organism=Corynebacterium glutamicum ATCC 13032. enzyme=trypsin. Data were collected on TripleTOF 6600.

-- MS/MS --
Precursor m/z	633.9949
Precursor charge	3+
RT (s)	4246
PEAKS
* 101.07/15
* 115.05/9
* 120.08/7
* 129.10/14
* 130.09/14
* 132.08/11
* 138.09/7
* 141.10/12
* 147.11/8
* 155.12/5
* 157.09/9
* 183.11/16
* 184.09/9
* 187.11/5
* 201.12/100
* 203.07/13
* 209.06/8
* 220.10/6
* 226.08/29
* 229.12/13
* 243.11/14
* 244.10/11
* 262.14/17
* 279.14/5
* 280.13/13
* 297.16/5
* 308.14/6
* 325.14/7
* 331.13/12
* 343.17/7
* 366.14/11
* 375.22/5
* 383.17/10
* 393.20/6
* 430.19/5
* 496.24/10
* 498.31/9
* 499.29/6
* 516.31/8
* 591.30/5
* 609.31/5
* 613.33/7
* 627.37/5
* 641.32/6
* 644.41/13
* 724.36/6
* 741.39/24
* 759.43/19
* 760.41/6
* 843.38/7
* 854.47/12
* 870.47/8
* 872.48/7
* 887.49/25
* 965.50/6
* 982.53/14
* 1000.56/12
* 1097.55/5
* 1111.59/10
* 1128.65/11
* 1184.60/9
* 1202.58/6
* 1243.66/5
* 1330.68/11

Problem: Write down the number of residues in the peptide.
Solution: Length: 16 residues.

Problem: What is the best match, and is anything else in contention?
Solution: DLNQVSDQIQDRLLDK (almost certain)

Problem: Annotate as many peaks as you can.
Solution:
a2+: 201.12
y7+: 887.49
y6+: 759.43
y2+: 262.14
immonium Q: 101.07
y1-NH3+: 130.09
y1-H2O+: 129.10
y5+: 644.41
b2+: 229.12
y11+: 1330.68
y9+: 1128.65
y9-NH3+: 1111.59
DRLL internal: 498.31
y7-NH3+: 870.47
y1+: 147.11
b3+: 343.17
y10-H2O++: 613.33
y5-NH3+: 627.37
y10+: 1243.66
y3+: 375.22

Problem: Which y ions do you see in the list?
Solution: y1, y2, y3, y5, y6, y7, y9, y10 and y11.

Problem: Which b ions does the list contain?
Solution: b2 and b3.

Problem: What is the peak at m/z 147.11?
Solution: m/z 147.11 is due to y1+, that is, the last residue (K), charge 1+.

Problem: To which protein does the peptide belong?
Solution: Uncharacterized protein (Cgl2932, Q8NLL0), residues 196 to 211.